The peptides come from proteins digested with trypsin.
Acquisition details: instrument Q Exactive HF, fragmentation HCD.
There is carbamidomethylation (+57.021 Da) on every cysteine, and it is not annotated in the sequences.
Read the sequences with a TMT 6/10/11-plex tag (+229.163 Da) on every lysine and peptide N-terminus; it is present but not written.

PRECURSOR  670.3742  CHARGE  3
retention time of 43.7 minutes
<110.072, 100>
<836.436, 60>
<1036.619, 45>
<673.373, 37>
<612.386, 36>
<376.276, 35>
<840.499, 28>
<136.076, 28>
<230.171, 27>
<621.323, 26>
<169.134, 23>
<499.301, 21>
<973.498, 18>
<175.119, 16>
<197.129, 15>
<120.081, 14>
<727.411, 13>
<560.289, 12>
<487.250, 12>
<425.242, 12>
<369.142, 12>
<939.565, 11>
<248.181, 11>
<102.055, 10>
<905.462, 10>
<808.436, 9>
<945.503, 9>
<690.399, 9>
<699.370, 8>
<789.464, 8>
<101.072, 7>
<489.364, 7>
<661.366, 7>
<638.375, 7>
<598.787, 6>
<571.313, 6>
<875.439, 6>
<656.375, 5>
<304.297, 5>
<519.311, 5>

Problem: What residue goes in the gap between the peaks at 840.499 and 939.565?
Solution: Taking the difference yields 99.066, in agreement with valine (V), residue mass 99.068.

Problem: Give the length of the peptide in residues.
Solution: Residues: 15.

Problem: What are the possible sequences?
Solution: ENSLYHPVLDIPQVR (99%)

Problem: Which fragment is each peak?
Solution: imm(H) 110.072; b(5) 836.436; y(9) 1036.619; b(4) 673.373; y(5) 612.386; y(7) 840.499; imm(Y) 136.076; tag ion 230.171; internal PV-CO 169.134; y(4) 499.301; b(6) 973.498; y(1) 175.119; internal PV 197.129; y(6) 727.411; b(3) 560.289; b(6)++ 487.250; internal PVLD 425.242; y(8) 939.565; imm(E) 102.055; a(6) 945.503; b(10)++ 699.370; imm(Q) 101.072

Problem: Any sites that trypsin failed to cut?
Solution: Count: 0.

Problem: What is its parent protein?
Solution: Ral GTPase-activating protein subunit alpha-1 (Ralgapa1, O55007), residues 259 to 273; the same sequence is also encoded elsewhere (other genes: 1).